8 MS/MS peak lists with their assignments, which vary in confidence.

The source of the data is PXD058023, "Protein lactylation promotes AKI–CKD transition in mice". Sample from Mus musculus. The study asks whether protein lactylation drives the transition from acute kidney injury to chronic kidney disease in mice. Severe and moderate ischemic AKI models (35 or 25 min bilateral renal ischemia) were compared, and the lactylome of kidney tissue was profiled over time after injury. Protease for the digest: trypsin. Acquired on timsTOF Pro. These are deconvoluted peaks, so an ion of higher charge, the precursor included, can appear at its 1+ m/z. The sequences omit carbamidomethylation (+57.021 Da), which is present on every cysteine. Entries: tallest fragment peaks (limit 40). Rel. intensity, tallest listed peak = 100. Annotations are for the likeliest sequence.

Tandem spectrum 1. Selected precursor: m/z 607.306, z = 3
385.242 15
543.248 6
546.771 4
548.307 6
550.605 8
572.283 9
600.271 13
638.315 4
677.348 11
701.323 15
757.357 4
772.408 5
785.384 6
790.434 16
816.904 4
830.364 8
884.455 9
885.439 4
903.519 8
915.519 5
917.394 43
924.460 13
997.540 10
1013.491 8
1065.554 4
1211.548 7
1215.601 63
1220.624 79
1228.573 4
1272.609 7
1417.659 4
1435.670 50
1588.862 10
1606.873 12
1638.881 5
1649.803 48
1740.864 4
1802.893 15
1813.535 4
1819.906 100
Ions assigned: 543.248: y5, 600.271: y6, 701.323: y7, 830.364: y8, 917.394: y9, 572.283: y11²⁺, 1272.609: y12, 1435.670: y13, 1649.803: y14, 550.605: y14³⁺, 385.242: b3, 548.307: b4, 677.348: b5, 790.434: b6, 903.519: b7, 1220.624: b10, 1417.659: y13-H2O, 1819.906: parent
Sequences that fit:
* GLK[hydroxyisobutyryl]YELISETGGSHDK (strong)
Modified residues: hydroxyisobutyrylation on K3; Molecular formula: C79H126N20O29; Cleavages seen: 10 of 15; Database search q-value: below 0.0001

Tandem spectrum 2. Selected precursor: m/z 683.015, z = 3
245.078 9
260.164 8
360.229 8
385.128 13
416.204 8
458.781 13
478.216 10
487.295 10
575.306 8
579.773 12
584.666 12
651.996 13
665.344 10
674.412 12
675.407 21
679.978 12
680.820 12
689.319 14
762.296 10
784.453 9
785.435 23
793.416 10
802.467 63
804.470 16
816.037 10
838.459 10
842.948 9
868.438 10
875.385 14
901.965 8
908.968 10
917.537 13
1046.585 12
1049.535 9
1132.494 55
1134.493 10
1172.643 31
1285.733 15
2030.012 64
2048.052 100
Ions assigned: 674.412: y5, 802.467: y6, 1172.643: y9, 1285.733: y10, 901.965: y14²⁺, 245.078: b2, 762.296: b6, 875.385: b7, 1132.494: b9, 784.453: y6-H2O, 785.435: y6-NH3
Sequences that fit:
* DEEKMELQEIQLK[hydroxyisobutyryl]EAK (very weak)
* DEEKMEIQEIQLK[hydroxyisobutyryl]EAK (very weak)
Mass alone cannot separate the I and L versions.

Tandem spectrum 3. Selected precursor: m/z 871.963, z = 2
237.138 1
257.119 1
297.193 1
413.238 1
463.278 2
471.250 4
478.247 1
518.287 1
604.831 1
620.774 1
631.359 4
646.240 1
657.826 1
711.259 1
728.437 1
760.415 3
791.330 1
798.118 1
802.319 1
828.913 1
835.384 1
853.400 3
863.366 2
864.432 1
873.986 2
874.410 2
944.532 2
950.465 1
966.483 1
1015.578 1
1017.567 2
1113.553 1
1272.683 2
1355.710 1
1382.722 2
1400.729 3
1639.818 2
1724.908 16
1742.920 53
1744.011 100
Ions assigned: 518.287: y4, 631.359: y5, 760.415: y6, 944.532: y8, 1015.578: y9, 1272.683: y11, 1400.729: y12, 471.250: b3, 1382.722: y12-H2O, 853.400: b7-NH3, 966.483: b8-NH3, 1742.920: parent
Sequences that fit:
* QK[hydroxyisobutyryl]QQEAALELEELK (weak)

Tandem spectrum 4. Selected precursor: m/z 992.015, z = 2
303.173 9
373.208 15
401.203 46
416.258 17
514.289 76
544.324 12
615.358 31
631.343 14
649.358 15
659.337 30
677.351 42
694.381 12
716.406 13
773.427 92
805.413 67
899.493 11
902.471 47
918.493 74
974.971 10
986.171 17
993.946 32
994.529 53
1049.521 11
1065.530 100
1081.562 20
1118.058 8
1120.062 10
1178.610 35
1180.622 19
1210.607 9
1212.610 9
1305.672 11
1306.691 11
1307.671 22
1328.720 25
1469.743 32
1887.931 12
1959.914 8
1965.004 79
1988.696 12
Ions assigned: 303.173: y2, 416.258: y3, 544.324: y4, 615.358: y5, 716.406: y6, 773.427: y7, 902.471: y8, 1065.530: y9, 1178.610: y10, 1306.691: y11, 1469.743: y12, 401.203: b3, 514.289: b4, 677.351: b5, 805.413: b6, 918.493: b7, 1081.562: b8, 1210.607: b9, 659.337: b5-H2O, 373.208: a3, 649.358: a5
Sequences that fit:
* DAK[hydroxyisobutyryl]IYQIYEGTAQIQR (strong)
Modified residues: hydroxyisobutyrylation on K3; Molecular formula: C88H139N23O29; Cleavages seen: 12 of 15; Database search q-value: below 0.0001

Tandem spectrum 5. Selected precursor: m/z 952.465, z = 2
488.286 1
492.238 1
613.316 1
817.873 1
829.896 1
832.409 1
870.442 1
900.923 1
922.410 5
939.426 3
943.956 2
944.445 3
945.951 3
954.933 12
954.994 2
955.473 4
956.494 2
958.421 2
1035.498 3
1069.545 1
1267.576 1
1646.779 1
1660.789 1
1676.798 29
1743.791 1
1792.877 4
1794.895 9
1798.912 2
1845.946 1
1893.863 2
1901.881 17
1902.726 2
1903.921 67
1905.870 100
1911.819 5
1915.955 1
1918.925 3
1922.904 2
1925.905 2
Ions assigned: 492.238: y4, 922.410: y8, 1035.498: y9, 1676.798: y14, 1069.545: b9, 829.896: y14-H2O²⁺, 943.956: parent-NH3²⁺, 1903.921: parent
Sequences that fit:
* INPENSK[hydroxyisobutyryl]LSDLDSETR (weak)

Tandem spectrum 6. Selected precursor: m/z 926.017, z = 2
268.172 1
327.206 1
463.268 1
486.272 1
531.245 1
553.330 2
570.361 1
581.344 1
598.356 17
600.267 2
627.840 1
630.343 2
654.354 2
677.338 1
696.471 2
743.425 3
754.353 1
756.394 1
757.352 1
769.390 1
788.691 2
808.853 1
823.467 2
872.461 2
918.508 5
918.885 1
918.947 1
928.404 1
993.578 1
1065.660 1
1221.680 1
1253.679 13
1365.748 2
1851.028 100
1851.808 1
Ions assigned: 630.343: y6, 743.425: y7, 1253.679: y13, 598.356: b5, 823.467: b8, 993.578: b10, 1221.680: b12, 570.361: a5, 1851.028: parent, 327.206: int. VNL
Sequences that fit:
* K[hydroxyisobutyryl]GVNLPGAAVDLPAVSEK (weak)

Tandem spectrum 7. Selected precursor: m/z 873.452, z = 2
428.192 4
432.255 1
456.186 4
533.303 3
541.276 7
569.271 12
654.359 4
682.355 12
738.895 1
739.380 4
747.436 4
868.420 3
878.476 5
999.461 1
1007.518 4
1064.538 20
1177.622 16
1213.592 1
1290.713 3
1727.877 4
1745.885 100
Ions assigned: 432.255: y4, 533.303: y5, 747.436: y6, 878.476: y7, 1007.518: y8, 1064.538: y9, 1177.622: y10, 1290.713: y11, 738.895: y12²⁺, 456.186: b4, 569.271: b5, 682.355: b6, 739.380: b7, 868.420: b8, 999.461: b9, 1213.592: b10, 428.192: a4, 541.276: a5, 654.359: a6, 1745.885: parent
Sequences that fit:
* GPDWILGEMK[hydroxyisobutyryl]TSGLR (strong)
Modified residues: hydroxyisobutyrylation on K10; Molecular formula: C77H124N20O24S; Cleavages seen: 9 of 14; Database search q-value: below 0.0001

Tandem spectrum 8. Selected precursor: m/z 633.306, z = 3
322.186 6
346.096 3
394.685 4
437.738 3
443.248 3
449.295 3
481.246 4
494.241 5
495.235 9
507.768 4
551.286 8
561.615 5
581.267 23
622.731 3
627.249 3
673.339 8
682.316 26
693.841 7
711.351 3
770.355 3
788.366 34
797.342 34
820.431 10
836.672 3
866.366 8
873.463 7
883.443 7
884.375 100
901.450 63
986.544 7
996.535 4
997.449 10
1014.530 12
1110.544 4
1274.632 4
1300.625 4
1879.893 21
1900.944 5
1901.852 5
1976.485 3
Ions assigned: 322.186: y2, 494.241: y4, 581.267: y5, 682.316: y6, 797.342: y7, 884.375: y8, 997.449: y9, 1110.544: y10, 673.339: b5, 788.366: b6, 394.685: b6²⁺, 901.450: b7, 1014.530: b8, 507.768: b8²⁺, 551.286: b9²⁺, 866.366: y8-H2O, 711.351: y12-H2O²⁺, 770.355: b6-H2O, 883.443: b7-H2O, 996.535: b8-H2O, 1300.625: b11-NH3, 693.841: b12-H2O²⁺, 986.544: a8, 443.248: int. K[hydroxyisobutyryl]DI
Sequences that fit:
* TDLEK[hydroxyisobutyryl]DIISDTSGDFR (strong)
Modified residues: hydroxyisobutyrylation on K5; Molecular formula: C80H128N20O33; Cleavages seen: 9 of 15; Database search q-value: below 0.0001